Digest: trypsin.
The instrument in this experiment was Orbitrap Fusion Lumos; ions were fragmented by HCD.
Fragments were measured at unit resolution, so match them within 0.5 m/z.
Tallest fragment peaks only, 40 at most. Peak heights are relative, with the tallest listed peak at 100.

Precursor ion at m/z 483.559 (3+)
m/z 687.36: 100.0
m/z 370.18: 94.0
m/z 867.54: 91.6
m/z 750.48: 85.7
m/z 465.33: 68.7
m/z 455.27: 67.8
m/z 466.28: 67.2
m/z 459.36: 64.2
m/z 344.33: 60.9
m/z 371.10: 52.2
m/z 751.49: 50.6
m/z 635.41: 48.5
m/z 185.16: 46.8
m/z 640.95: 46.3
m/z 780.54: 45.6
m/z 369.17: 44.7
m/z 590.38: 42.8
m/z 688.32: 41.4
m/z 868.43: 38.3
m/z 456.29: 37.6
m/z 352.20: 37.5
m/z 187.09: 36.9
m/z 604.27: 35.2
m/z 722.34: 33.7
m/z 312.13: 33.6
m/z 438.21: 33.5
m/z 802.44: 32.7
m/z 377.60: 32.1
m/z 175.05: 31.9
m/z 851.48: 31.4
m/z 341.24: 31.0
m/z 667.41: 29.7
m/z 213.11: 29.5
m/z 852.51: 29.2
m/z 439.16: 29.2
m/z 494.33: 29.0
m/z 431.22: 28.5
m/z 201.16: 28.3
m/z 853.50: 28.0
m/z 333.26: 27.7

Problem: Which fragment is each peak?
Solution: 175.05 y1 +R | 312.13 y2 +H | 459.36 y3 +F | 590.38 y4 +M | 687.36 y5 +P | 802.44 y6 +D | 431.22 y10^3+ | 688.32 y5 isotope

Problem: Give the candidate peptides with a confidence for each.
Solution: TGPDYIDPMFHR, high

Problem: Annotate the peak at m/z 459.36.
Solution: The ion observed at m/z 459.36 is y3. It represents the last 3 residues (FHR), charge 1+.

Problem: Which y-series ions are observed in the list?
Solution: y1, y2, y3, y4, y5, y6 and y10.

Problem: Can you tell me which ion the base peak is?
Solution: The ion y5 gives the peak at m/z 687.36; it corresponds to the last 5 residues (PMFHR), charge 1+.